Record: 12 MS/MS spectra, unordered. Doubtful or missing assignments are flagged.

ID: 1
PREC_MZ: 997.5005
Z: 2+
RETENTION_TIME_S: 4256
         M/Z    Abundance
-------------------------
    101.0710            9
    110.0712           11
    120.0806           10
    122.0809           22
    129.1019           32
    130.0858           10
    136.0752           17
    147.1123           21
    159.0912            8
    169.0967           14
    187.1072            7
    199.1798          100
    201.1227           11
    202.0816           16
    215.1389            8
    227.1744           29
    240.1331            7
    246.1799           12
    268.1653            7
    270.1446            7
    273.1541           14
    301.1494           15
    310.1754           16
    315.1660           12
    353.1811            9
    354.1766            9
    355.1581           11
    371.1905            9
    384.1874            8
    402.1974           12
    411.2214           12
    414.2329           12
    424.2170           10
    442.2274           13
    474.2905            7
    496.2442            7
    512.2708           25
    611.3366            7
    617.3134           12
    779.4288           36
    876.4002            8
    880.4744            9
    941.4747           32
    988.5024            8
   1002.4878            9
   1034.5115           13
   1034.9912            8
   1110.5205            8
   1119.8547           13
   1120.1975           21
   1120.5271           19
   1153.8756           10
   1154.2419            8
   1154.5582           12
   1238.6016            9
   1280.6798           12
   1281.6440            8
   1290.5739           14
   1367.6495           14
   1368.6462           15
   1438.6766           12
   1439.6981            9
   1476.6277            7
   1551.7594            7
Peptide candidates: {"EIQALAEKNEFMDVEVK isolated at M+1": 0.99}
Backbone bonds with an ion: 9 of 16; Organism: Vibrio cholerae; Stretches of unproven order: E1-Q3, N9-D13, V14-E15
Fragment matches: 101.07 -> immonium Q; 120.08 -> immonium F; 129.10 -> y1-H2O; 130.09 -> y1-NH3; 147.11 -> y1; 215.14 -> a2; 246.18 -> y2; 353.18 -> b3-H2O; 371.19 -> b3; 414.23 -> a4; 424.22 -> b4-H2O; 442.23 -> b4; 474.29 -> y4; 1110.52 -> y9; 1238.60 -> y10; 1367.65 -> y11; 1368.65 -> y11 isotope; 1438.68 -> y12; 1551.76 -> y13

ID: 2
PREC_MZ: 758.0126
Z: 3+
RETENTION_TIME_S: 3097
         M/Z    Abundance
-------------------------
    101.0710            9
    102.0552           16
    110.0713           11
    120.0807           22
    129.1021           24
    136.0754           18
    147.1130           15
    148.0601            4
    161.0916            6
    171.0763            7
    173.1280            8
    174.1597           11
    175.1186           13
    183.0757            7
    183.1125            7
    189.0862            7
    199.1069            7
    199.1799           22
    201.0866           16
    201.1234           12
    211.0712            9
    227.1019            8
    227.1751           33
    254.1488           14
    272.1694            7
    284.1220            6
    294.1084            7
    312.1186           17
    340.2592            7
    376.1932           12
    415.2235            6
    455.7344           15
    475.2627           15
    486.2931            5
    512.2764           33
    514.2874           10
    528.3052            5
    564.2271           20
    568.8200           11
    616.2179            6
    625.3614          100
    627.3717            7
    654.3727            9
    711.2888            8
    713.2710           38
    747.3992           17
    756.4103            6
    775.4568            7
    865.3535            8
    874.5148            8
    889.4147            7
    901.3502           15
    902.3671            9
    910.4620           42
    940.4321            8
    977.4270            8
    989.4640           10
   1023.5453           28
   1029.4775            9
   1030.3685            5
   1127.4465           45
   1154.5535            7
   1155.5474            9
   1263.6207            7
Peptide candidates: {"VTAIEIETSAEPESTPHSEDE isolated at M+1": 0.99}
Backbone bonds with an ion: 9 of 20; Organism: Vibrio cholerae; Stretches of unproven order: V1-T2, A3-E5, T8-E11, P12-E13, S14-T15, H17-D20
Fragment matches: 102.06 -> immonium E; 110.07 -> immonium H; 148.06 -> y1; 173.13 -> a2; 183.11 -> b2-H2O; 201.12 -> b2; 254.15 -> b3-H2O; 486.29 -> a5; 514.29 -> b5; 564.23 -> y10++; 616.22 -> y5; 627.37 -> b6; 713.27 -> y6; 756.41 -> b7; 901.35 -> y8; 1127.45 -> y10

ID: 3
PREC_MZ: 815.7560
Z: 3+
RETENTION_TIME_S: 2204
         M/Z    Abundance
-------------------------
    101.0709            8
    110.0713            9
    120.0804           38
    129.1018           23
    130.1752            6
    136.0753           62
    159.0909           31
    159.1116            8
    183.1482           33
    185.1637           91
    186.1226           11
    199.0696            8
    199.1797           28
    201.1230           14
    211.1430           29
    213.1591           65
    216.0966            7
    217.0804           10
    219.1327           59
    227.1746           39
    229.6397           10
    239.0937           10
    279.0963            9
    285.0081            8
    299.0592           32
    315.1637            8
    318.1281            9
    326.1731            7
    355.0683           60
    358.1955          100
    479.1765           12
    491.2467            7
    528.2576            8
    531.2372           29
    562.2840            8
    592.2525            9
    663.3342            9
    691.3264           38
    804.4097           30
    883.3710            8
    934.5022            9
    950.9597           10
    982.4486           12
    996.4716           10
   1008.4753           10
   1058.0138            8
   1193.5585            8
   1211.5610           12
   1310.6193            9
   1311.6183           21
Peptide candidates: {"VLYDAEISQIHQSVTDTNVILS": 0.90}
Backbone bonds with an ion: 7 of 21; Organism: Homo sapiens; Stretches of unproven order: V1-L2, Y3-D4, S8-T17, N18-I20, L21-S22
Fragment matches: 101.07 -> immonium Q; 110.07 -> immonium H; 136.08 -> immonium Y; 185.16 -> a2; 201.12 -> y2-H2O; 213.16 -> b2; 219.13 -> y2; 315.16 -> internal QSV; 318.13 -> internal TDT; 479.18 -> internal YDAE; 491.25 -> b4; 562.28 -> b5; 663.33 -> a6; 691.33 -> b6; 804.41 -> b7; 950.96 -> b17++

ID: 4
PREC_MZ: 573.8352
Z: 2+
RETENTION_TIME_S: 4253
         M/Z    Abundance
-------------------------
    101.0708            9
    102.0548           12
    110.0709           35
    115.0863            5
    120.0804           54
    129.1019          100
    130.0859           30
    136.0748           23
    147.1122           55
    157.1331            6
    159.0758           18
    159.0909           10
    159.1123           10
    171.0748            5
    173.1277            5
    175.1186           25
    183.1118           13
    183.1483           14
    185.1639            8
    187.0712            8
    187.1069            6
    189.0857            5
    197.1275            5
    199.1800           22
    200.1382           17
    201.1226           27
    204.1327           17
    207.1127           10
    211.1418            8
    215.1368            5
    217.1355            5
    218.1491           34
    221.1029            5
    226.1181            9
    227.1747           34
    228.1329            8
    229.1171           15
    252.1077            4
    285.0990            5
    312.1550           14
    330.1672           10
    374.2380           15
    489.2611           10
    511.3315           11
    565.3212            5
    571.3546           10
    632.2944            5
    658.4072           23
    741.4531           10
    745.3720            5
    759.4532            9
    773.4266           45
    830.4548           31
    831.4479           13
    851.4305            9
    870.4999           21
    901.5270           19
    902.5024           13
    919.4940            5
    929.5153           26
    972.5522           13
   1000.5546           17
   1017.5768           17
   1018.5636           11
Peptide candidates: {"RGIALFN(deam)GVAK": 0.99}
Backbone bonds with an ion: 6 of 10; Organism: Vibrio cholerae; Stretches of unproven order: R1-L5
Fragment matches: 120.08 -> immonium F; 129.10 -> y1-H2O; 130.09 -> y1-NH3; 147.11 -> y1; 200.14 -> y2-H2O; 201.12 -> y2-NH3; 218.15 -> y2; 228.13 -> internal GVA; 374.24 -> y4; 489.26 -> y5; 511.33 -> b5; 565.32 -> parent-NH3++; 658.41 -> b6; 773.43 -> b7; 830.45 -> b8; 901.53 -> a9; 929.52 -> b9; 972.55 -> a10; 1000.55 -> b10

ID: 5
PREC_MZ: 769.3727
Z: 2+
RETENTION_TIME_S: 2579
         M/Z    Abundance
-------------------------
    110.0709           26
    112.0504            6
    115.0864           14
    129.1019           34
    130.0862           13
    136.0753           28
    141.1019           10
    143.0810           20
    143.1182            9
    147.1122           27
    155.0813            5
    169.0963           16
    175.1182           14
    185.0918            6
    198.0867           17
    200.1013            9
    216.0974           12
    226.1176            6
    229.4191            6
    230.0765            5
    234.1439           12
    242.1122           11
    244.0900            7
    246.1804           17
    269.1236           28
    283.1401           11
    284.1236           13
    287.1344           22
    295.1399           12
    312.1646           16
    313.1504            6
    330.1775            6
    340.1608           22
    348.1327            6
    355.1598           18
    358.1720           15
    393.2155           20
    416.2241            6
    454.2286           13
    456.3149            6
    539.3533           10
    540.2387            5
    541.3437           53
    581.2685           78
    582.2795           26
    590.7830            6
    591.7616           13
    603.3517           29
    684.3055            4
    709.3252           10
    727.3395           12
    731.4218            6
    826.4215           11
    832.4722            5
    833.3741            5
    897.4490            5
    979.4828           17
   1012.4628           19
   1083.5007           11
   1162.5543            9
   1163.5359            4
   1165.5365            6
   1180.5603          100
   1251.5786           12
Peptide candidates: {"AAGSAPADAVQW(ox)YSK": 0.70, "something else": 0.30}
Fragment matches: 115.09 -> a2; 129.10 -> y1-H2O; 130.09 -> y1-NH3; 136.08 -> immonium Y; 141.10 -> internal AP-CO; 143.08 -> b2; 147.11 -> y1; 169.10 -> internal AP; 198.09 -> internal AGS-H2O; 200.10 -> b3; 216.10 -> internal AGS; 234.14 -> y2; 269.12 -> b4-H2O; 284.12 -> internal PAD; 287.13 -> b4; 313.15 -> internal GSAP; 330.18 -> a5; 340.16 -> b5-H2O; 355.16 -> internal APAD; 358.17 -> b5; 454.23 -> internal PADAV; 581.27 -> y4-H2O; 582.28 -> y10-NH3++; 590.78 -> y10++; 709.33 -> y5-H2O; 727.34 -> y5; 897.45 -> y7; 1012.46 -> y8; 1083.50 -> y9; 1162.55 -> y10-H2O; 1163.54 -> y10-NH3; 1180.56 -> y10; 1251.58 -> y11

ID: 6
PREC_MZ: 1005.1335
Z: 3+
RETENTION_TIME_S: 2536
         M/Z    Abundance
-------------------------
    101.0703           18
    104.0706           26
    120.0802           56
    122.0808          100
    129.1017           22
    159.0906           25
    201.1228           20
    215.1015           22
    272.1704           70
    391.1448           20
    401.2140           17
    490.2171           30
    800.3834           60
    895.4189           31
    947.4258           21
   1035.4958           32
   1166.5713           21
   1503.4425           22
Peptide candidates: {"MMQVTIEDAVGADELFTTLM(ox)GDQVEPR isolated at M+1": 0.60, "something else": 0.40}
Fragment matches: 101.07 -> immonium Q; 120.08 -> immonium F; 201.12 -> internal VT; 272.17 -> y2; 391.14 -> b3; 401.21 -> y3; 490.22 -> b4; 800.38 -> y7; 947.43 -> y8

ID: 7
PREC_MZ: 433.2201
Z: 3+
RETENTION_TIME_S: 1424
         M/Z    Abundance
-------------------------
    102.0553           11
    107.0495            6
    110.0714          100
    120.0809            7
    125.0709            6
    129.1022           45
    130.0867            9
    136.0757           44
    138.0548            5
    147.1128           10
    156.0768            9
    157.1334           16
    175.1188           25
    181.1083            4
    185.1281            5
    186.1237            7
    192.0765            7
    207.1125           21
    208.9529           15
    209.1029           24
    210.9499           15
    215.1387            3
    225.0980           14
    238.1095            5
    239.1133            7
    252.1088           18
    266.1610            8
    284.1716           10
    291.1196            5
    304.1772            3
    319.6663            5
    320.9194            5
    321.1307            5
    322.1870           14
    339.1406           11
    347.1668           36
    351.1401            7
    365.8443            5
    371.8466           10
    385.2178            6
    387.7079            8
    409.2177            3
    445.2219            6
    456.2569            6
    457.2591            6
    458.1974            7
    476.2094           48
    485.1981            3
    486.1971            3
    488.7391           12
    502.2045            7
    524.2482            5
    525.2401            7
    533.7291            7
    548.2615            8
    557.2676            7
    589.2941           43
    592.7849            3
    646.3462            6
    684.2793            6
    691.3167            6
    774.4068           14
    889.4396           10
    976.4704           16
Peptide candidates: {"IAHSN(deam)GKLEGDR": 0.99}
Backbone bonds with an ion: 9 of 11; Organism: Vibrio cholerae; Stretches of unproven order: G6-K7, G10-D11
Fragment matches: 102.06 -> immonium E; 110.07 -> immonium H; 157.13 -> a2; 175.12 -> y1; 181.11 -> internal AH-CO; 185.13 -> b2; 186.12 -> internal GK; 209.10 -> internal AH; 225.10 -> internal HS; 304.18 -> b3-H2O; 322.19 -> b3; 347.17 -> y3; 371.85 -> y10+++; 387.71 -> y7++; 409.22 -> b4; 445.22 -> y8++; 458.20 -> y4-H2O; 476.21 -> y4; 488.74 -> y9++; 524.25 -> b5; 548.26 -> y10-H2O++; 557.27 -> y10++; 589.29 -> y5; 592.78 -> y11++; 774.41 -> y7; 889.44 -> y8; 976.47 -> y9

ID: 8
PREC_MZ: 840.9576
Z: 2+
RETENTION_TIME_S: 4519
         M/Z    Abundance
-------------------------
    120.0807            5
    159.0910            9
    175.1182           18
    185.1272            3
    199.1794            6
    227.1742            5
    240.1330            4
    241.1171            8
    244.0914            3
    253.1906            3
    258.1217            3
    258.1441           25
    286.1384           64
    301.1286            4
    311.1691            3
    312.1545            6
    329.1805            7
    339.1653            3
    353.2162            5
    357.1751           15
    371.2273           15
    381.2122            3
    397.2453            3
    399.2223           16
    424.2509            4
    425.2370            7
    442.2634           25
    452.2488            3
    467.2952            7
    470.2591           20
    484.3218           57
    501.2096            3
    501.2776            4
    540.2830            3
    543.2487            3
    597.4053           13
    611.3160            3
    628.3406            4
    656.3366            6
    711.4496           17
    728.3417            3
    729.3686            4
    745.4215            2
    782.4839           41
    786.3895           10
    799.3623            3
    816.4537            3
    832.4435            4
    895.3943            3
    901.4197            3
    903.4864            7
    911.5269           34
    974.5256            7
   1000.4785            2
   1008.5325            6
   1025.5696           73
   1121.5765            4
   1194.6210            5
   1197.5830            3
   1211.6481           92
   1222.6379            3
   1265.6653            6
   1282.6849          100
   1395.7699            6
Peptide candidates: {"N(deam)GLIAWNEANLPLVR": 0.98}
Backbone bonds with an ion: 10 of 14; Organism: Vibrio cholerae; Stretches of unproven order: N1-L3, P12-V14
Fragment matches: 159.09 -> immonium W; 175.12 -> y1; 185.13 -> internal IA; 199.18 -> internal LI-CO; 227.17 -> internal LI; 244.09 -> internal NE; 258.12 -> internal AW; 258.14 -> a3; 286.14 -> b3; 301.13 -> internal WN; 371.23 -> a4; 381.21 -> b4-H2O; 399.22 -> b4; 442.26 -> a5; 452.25 -> b5-H2O; 467.30 -> y4-NH3; 470.26 -> b5; 484.32 -> y4; 501.21 -> internal AWNE; 597.41 -> y5; 628.34 -> a6; 656.34 -> b6; 711.45 -> y6; 782.48 -> y7; 832.44 -> parent-NH3++; 911.53 -> y8; 1025.57 -> y9; 1194.62 -> y10-NH3; 1197.58 -> b11; 1211.65 -> y10; 1265.67 -> y11-NH3; 1282.68 -> y11; 1395.77 -> y12

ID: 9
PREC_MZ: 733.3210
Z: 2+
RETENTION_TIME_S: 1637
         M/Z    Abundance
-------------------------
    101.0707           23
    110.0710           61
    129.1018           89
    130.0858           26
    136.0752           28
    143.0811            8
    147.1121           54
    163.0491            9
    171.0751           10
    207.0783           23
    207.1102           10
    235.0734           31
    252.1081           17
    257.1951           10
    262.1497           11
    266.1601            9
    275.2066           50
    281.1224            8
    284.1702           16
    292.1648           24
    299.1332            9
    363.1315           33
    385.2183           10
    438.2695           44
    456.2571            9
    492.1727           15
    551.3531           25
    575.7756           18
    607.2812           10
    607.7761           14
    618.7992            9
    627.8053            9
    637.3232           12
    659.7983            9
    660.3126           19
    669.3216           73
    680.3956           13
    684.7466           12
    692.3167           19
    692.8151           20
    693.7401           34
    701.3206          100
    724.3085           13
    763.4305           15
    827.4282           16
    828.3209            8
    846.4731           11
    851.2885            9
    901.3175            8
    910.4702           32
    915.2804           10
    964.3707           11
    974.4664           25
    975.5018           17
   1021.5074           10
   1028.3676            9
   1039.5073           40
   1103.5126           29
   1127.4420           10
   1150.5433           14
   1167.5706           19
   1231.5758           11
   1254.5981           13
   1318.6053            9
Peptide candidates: {"M(ox)SQEMM(diox)ELYKK": 0.45, "M(ox)SQEM(diox)MELYKK": 0.45}
Organism: Vibrio cholerae
Fragment matches for the leading candidate: 101.07 -> immonium Q; 129.10 -> y1-H2O; 130.09 -> y1-NH3; 136.08 -> immonium Y; 147.11 -> y1; 171.08 -> b2-CH4SO; 207.08 -> a2; 235.07 -> b2; 257.20 -> y2-H2O; 275.21 -> y2; 299.13 -> b3-CH4SO; 363.13 -> b3; 438.27 -> y3; 492.17 -> b4; 551.35 -> y4; 607.28 -> y9-H2O++; 607.78 -> y9-NH3++; 659.80 -> y10++; 680.40 -> y5; 701.32 -> parent-CH4SO++; 724.31 -> parent-H2O++; 851.29 -> b7-CH4SO; 915.28 -> b7; 964.37 -> b8-CH4SO; 974.47 -> y7; 1028.37 -> b8; 1103.51 -> y8; 1231.58 -> y9; 1318.61 -> y10

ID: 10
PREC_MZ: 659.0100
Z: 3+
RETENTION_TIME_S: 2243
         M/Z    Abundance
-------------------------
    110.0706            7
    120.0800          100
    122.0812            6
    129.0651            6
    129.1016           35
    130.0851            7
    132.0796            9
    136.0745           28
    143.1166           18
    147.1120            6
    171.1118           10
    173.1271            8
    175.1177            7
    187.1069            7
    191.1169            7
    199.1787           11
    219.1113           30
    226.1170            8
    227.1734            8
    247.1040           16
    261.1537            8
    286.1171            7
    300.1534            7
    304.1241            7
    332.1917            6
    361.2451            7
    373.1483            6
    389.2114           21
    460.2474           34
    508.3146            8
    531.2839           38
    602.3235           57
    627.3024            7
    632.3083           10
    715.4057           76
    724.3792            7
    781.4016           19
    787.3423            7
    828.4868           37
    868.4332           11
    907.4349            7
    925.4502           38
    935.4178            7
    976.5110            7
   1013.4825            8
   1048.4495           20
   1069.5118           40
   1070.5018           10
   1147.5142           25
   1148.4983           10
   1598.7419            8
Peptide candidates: {"AVEEQTEFNVILAAAGANK": 0.99}
Backbone bonds with an ion: 13 of 18; Organism: Vibrio cholerae; Stretches of unproven order: A1-V2, E4-E7, F8-N9
Fragment matches: 120.08 -> immonium F; 129.07 -> internal AG; 129.10 -> y1-H2O; 130.09 -> y1-NH3; 143.12 -> a2; 147.11 -> y1; 171.11 -> b2; 199.18 -> internal IL-CO; 227.17 -> internal IL; 261.15 -> y2; 300.15 -> b3; 332.19 -> y3; 389.21 -> y4; 460.25 -> y5; 531.28 -> y6; 602.32 -> y7; 715.41 -> y8; 787.34 -> b7; 828.49 -> y9; 1048.45 -> b9; 1147.51 -> b10

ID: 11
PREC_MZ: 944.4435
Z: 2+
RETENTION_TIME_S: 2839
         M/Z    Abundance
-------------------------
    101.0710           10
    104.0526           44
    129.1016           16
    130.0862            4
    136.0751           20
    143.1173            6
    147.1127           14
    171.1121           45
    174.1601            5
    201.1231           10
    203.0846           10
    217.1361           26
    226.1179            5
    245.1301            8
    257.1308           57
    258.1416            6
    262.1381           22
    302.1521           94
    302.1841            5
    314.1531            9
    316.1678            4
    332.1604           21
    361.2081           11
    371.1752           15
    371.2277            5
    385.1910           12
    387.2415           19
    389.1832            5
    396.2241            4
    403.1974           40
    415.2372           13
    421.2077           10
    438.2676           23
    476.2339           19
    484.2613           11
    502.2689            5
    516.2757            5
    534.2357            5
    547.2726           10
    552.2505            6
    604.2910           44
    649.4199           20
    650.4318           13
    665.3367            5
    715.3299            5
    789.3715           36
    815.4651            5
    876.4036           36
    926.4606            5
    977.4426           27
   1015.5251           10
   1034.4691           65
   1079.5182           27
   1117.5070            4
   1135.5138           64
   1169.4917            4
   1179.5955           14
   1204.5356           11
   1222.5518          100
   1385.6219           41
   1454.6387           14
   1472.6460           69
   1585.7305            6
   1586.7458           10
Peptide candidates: {"VAMISYSTGTSGQGADVDK isolated at M+1": 0.99}
Backbone bonds with an ion: 16 of 18; Organism: Vibrio cholerae; Stretches of unproven order: V1-A2, G12-Q13
Fragment matches: 101.07 -> immonium Q; 104.05 -> immonium M; 129.10 -> y1-H2O; 130.09 -> y1-NH3; 136.08 -> immonium Y; 143.12 -> a2; 147.11 -> y1; 171.11 -> b2; 201.12 -> internal IS; 203.08 -> internal AM; 217.14 -> internal MI-CO; 245.13 -> internal MI; 262.14 -> y2; 302.15 -> b3; 314.15 -> internal MIS-H2O; 316.17 -> internal AMI; 332.16 -> internal MIS; 361.21 -> y3; 387.24 -> a4; 403.20 -> internal AMIS; 415.24 -> b4; 476.23 -> y4; 484.26 -> b5-H2O; 502.27 -> b5; 547.27 -> y5; 604.29 -> y6; 665.34 -> b6; 715.33 -> y7-NH3; 789.37 -> y8; 876.40 -> y9; 977.44 -> y10; 1034.47 -> y11; 1117.51 -> y12-H2O; 1135.51 -> y12; 1204.54 -> y13-H2O; 1222.55 -> y13; 1385.62 -> y14; 1454.64 -> y15-H2O; 1472.65 -> y15; 1585.73 -> y16; 1586.75 -> y16 isotope

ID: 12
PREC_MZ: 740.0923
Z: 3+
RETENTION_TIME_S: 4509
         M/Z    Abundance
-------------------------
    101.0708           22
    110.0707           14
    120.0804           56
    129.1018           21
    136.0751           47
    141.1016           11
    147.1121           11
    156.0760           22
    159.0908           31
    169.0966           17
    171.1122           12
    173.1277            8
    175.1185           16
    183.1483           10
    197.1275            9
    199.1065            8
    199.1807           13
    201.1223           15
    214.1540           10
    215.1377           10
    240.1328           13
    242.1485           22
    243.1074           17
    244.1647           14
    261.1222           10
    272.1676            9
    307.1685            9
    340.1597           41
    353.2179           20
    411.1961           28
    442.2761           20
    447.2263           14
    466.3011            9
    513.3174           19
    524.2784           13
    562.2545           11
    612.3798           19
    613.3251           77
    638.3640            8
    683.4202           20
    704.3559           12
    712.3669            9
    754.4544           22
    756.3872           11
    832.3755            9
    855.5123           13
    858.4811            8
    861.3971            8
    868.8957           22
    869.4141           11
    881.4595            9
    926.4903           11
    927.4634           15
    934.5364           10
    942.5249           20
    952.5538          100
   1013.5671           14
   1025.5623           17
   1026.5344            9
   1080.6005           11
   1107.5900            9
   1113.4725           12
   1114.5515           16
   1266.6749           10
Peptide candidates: {"SGVN(deam)GVQLLGVLQPTAAVAGLPR": 0.85, "something else": 0.15}
Backbone bonds with an ion: 13 of 22; Organism: Vibrio cholerae; Stretches of unproven order: S1-L8, L9-G10, G20-L21
Fragment matches: 101.07 -> immonium Q; 175.12 -> y1; 242.15 -> internal AAV; 272.17 -> y2; 442.28 -> y4; 513.32 -> y5; 612.38 -> y6; 638.36 -> y13-NH3++; 683.42 -> y7; 754.45 -> y8; 756.39 -> b8; 855.51 -> y9; 926.49 -> b10; 934.54 -> y10-H2O; 952.55 -> y10; 1025.56 -> b11; 1080.60 -> y11

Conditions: The biological source of the sample is Vibrio cholerae O1 biovar El Tor str. N16961. Co-immunoprecipitation proteomics to identify proteins binding the small protein VcdP in Vibrio cholerae. Wild-type cells carrying an empty vector control or a SPA-tagged VcdP over-expression plasmid were pulled down with anti-FLAG antibody, in three replicates each. Sample details: material: cell lysate immunoprecipitate; genotype: wild type with SPA-tagged vcdP over-expression plasmid; treatment: anti-FLAG pull-down; medium: LB; time: mid-log phase. The enzyme used for digestion was trypsin. MS2 spectra: HCD, acquired on Q Exactive Plus.